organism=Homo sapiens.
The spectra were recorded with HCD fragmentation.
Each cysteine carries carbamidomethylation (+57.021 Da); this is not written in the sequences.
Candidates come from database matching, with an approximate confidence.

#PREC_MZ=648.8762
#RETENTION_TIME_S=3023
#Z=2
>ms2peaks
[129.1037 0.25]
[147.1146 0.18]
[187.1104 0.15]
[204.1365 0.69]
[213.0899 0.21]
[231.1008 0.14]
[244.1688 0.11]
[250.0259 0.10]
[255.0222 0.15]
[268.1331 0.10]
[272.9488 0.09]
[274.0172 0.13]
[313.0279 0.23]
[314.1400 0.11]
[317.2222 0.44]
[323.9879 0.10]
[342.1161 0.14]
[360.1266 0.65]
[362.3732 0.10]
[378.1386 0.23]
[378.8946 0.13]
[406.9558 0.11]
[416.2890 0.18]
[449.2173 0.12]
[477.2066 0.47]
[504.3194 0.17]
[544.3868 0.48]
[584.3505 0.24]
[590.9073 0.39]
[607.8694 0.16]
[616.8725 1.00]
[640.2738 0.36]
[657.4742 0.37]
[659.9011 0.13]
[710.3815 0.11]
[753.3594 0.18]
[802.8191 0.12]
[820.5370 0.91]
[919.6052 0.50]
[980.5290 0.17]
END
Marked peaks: 129.1037 y1-H2O, 147.1146 y1
Rank 1: MVFVYLQLRK, 0.60; alternatively RPEQAVEAVLGK, 0.15; alternatively anything else, 0.25
Precursor neutral mass: 1295.738 Da